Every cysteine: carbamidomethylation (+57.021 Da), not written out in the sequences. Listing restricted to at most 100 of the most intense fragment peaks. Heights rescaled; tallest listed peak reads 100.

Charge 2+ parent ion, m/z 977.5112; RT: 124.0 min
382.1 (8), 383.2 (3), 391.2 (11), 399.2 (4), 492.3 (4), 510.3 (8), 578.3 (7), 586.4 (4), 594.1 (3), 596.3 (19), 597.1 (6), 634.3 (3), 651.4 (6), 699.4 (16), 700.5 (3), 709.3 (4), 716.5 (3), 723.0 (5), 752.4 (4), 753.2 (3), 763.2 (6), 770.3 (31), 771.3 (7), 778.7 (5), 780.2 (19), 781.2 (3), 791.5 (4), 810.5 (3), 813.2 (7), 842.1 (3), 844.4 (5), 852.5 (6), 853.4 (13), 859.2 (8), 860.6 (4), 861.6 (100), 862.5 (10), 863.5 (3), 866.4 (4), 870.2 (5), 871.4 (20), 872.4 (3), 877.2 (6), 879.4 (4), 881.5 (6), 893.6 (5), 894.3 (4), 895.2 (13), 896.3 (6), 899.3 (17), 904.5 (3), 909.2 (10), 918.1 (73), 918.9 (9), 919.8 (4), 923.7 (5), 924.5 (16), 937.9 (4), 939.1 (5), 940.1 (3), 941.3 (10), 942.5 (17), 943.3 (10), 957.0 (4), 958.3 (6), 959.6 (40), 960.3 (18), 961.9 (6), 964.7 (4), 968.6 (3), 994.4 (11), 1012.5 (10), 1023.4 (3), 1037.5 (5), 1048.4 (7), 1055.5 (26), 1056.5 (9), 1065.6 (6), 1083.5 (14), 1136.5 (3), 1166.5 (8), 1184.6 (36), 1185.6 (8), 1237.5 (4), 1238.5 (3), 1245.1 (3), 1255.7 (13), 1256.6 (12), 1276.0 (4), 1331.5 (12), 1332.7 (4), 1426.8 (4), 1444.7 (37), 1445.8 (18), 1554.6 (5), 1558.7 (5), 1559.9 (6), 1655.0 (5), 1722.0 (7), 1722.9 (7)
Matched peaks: 510.3 is y4; 899.3 is y7; 1012.5 is y8; 1083.5 is y9; 1184.6 is y10; 1255.7 is y11; 699.4 is b8; 871.4 is b10; 942.5 is b11; 1055.5 is b12; 1331.5 is b14; 1444.7 is b15; 1558.7 is b16; 492.3 is y4-H2O; 994.4 is y8-H2O; 1065.6 is y9-H2O; 1237.5 is y11-H2O; 853.4 is b10-H2O; 924.5 is b11-H2O; 1037.5 is b12-H2O; 1426.8 is b15-H2O; 770.3 is y6 or b9; 968.6 is parent-H2O++; 700.5 is b8 13C; 872.4 is b10 13C; 1056.5 is b12 13C; 1185.6 is y10 13C; 1256.6 is y11 13C; 1332.7 is b14 13C; 1445.8 is b15 13C
Possible sequences: {"DAITGGAIATAIEFINYLT": "99%"}
Chemical formula: C89H140N20O29 | Calculated monoisotopic mass: 1953.0095 Da | Precursor error: -0.8 ppm | Intensity explained: 39% | Backbone bonds with an ion: 8 of 18 | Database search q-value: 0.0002 | Order not shown by the fragments: D1-I8, E13-F14, Y17-T19

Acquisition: Proteolytic enzyme: trypsin. Peptide fragmentation: CID. Expect fragment mass errors of up to 0.5 m/z.